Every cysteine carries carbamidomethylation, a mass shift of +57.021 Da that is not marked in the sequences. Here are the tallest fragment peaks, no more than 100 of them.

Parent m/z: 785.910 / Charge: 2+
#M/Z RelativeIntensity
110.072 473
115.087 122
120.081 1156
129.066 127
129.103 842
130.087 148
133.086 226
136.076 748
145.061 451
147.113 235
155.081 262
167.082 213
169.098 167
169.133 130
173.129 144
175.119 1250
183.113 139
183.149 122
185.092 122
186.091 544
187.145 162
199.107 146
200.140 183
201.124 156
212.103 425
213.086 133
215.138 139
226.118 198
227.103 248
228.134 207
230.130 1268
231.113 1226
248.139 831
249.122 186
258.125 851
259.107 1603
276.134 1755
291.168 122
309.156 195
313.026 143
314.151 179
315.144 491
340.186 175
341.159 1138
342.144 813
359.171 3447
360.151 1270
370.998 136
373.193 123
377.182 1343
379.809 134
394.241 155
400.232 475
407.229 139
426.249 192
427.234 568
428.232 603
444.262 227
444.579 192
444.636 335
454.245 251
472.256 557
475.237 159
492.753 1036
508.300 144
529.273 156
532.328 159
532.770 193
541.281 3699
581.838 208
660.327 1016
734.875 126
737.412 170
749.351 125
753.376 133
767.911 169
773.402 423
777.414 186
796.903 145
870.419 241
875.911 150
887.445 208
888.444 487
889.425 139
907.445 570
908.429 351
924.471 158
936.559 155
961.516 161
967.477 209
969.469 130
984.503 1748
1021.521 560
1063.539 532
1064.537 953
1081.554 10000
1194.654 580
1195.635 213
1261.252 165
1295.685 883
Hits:
  QFTLPPNLGQYHR, 99%
Modifications: none
Chemical formula: C72H107N21O19
Monoisotopic mass: 1569.8052 Da
Share of listed intensity explained: 68%
Cleavages seen: 9 of 12
Organism: Homo sapiens
Observed mass: 1569.805 Da
Fragment assignments:
- 175.119: y1
- 475.237: y3
- 660.327: y5
- 773.402: y6
- 887.445: y7
- 984.503: y8
- 492.753: y8^2
- 1081.554: y9
- 541.281: y9^2
- 1194.654: y10
- 1295.685: y11
- 276.134: b2
- 377.182: b3
- 870.419: y7-NH3
- 967.477: y8-NH3
- 1064.537: y9-NH3
- 532.770: y9-NH3^2
- 258.125: b2-H2O
- 259.107: b2-NH3
- 359.171: b3-H2O
- 360.151: b3-NH3
- 472.256: b4-H2O
- 248.139: a2
- 187.145: int(TL-CO)
- 200.140: int(NL-CO)
- 212.103: int(PN)
- 215.138: int(TL)
- 228.134: int(NL)
- 231.113: int(FT-H2O)
- 249.122: int(FT)
- 309.156: int(PPN)
- 110.072: immonium H
- 120.081: immonium F
- 136.076: immonium Y

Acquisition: The sample was prepared from Homo sapiens. Digestion protease: trypsin. Fragmentation by HCD.